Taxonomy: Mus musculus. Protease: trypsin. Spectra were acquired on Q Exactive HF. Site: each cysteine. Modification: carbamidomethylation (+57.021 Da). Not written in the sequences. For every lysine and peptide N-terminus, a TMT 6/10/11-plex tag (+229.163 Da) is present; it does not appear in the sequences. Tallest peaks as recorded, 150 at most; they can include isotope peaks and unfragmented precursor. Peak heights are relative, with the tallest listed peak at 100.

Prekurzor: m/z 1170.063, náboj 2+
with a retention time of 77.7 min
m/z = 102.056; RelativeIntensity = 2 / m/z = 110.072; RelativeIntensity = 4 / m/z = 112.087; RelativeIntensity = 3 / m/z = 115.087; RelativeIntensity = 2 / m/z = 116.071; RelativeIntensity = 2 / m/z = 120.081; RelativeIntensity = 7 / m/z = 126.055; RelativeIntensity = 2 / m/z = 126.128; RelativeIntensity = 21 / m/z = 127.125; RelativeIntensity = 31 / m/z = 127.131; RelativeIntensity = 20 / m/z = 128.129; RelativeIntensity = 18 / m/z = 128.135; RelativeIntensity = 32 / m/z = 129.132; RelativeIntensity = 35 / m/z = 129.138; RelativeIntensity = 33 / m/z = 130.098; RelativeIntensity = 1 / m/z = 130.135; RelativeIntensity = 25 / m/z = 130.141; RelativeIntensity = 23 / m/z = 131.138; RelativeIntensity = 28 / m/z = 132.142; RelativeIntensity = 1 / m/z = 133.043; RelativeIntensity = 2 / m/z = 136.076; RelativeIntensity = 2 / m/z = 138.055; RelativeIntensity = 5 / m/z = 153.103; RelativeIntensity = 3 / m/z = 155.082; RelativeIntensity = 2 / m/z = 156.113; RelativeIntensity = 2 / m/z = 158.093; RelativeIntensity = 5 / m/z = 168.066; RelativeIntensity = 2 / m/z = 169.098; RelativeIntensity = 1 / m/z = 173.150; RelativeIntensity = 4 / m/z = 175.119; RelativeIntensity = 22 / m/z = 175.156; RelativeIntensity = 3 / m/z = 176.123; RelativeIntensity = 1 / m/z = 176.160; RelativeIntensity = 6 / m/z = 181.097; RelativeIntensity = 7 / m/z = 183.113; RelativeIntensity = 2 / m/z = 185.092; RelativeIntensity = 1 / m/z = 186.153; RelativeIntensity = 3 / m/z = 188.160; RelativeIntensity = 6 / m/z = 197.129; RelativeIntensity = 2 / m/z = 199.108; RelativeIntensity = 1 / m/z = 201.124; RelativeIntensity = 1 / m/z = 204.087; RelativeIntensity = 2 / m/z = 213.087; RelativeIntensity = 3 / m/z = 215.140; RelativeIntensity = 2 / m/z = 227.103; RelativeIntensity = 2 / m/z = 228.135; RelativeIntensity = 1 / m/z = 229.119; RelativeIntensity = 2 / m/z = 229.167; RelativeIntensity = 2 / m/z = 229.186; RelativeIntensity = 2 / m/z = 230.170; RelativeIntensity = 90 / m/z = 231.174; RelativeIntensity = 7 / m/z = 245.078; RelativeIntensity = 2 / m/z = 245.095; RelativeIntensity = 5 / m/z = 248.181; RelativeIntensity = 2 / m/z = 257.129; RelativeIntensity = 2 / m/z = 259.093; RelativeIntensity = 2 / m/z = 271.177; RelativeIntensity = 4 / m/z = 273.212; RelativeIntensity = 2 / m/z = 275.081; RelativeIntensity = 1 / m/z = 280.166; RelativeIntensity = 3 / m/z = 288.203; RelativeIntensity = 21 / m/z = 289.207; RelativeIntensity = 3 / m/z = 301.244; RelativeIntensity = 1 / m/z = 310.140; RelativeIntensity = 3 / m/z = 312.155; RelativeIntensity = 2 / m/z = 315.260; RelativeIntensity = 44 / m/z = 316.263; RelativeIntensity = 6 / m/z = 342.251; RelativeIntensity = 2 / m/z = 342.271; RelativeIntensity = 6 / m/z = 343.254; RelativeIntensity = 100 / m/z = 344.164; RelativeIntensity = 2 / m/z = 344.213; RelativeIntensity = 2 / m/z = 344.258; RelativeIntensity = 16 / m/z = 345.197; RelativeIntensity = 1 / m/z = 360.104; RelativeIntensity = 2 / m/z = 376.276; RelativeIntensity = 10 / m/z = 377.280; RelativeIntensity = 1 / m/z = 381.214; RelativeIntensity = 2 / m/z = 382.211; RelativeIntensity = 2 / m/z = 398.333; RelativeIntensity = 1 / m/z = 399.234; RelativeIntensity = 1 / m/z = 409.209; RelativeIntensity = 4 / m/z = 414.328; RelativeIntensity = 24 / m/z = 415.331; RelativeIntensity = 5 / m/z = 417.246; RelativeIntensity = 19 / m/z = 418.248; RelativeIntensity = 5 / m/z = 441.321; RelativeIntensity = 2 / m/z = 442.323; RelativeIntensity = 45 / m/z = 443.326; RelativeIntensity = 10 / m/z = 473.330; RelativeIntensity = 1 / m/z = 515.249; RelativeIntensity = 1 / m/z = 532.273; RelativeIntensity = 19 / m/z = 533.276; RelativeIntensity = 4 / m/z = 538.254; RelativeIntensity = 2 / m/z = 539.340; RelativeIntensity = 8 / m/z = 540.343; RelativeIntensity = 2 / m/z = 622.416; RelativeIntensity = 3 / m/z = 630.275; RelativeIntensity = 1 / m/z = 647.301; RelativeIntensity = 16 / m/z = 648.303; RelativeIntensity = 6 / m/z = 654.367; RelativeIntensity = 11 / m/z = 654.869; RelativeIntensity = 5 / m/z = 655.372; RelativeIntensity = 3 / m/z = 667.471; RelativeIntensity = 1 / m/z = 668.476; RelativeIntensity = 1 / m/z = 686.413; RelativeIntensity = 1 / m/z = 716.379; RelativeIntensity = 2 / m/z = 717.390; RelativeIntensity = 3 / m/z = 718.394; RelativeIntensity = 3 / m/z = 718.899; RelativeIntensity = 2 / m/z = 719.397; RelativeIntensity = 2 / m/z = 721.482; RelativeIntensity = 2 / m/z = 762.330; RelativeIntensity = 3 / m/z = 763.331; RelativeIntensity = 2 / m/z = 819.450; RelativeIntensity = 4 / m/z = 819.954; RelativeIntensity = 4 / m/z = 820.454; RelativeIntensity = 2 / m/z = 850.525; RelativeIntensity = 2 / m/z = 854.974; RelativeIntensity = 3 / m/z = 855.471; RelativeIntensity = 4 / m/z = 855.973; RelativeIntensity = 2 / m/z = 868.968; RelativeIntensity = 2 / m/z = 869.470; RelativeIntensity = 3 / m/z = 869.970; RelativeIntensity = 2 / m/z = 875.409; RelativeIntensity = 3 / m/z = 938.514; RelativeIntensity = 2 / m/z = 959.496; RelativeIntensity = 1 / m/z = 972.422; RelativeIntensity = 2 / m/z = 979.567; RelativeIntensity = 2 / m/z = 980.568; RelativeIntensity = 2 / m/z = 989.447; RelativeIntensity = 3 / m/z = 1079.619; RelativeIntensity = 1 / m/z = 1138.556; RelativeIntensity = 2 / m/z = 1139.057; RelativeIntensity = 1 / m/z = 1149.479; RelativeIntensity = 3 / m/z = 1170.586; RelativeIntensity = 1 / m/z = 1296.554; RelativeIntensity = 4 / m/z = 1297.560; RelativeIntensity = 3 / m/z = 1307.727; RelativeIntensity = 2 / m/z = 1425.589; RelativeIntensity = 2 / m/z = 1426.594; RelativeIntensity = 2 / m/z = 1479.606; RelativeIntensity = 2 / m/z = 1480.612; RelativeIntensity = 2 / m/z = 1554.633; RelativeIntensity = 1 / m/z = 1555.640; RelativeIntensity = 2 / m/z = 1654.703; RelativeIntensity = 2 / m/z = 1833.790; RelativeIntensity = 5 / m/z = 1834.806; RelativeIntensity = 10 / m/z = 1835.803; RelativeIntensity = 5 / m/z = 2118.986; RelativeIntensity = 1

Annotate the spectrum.
y1 at 175.119 | y2 at 288.203 | y3 at 417.246 | y4 at 532.273 | y5 at 647.301 | y6 at 762.330 | y7 at 875.409 | y8 at 989.447 | y9 at 1149.479 | y10 at 1296.554 | y11 at 1425.589 | y12 at 1554.633 | b1 at 343.254 | b2 at 442.323 | b4 at 686.413 | y1-NH3 at 158.093 | y2-NH3 at 271.177 | y3-H2O at 399.234 | y4-NH3 at 515.249 | y5-NH3 at 630.275 | y8-NH3 at 972.422 | y15-CH4SO at 1833.790 | b4-CH4SO at 622.416 | b5-CH4SO at 721.482 | b6-CH4SO at 850.525 | b7-CH4SO at 979.567 | a1 at 315.260 | a2 at 414.328 | int VP at 197.129 | int VE-CO at 201.124 | int NL at 228.135 | int VE at 229.119 | int DE at 245.078 | int PM[Oxidation] at 245.095 | int EE at 259.093 | int CN at 275.081 | int VPM[Oxidation] at 344.164 | int DDE at 360.104 | E immonium at 102.056 | R-NH3 immonium at 112.087 | F immonium at 120.081 | C(cam) immonium at 133.043 | whole tag at 230.170 | tag reporter at 126.128 | tag reporter at 127.125 | tag reporter at 127.131 | tag reporter at 128.129 | tag reporter at 128.135 | tag reporter at 129.132 | tag reporter at 129.138 | tag reporter at 130.135 | tag reporter at 130.141 | tag reporter at 131.138 | tag reporter 13C at 132.142 | y1 13C at 176.123 | whole tag 13C at 231.174 | y2 13C at 289.207 | a1 13C at 316.263 | b1 13C at 344.258 | a2 13C at 415.331 | y3 13C at 418.248 | b2 13C at 443.326 | y4 13C at 533.276 | y5 13C at 648.303 | y6 13C at 763.331 | b7-CH4SO 13C at 980.568 | y10 13C at 1297.560 | y11 13C at 1426.594 | y12 13C at 1555.640 | y15-CH4SO 13C at 1834.806 | y15-CH4SO 13C2 at 1835.803

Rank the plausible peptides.
LVPM[Oxidation]VEEFCNLDDDELR [confident, 99%]

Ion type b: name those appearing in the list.
b1, b2 and b4.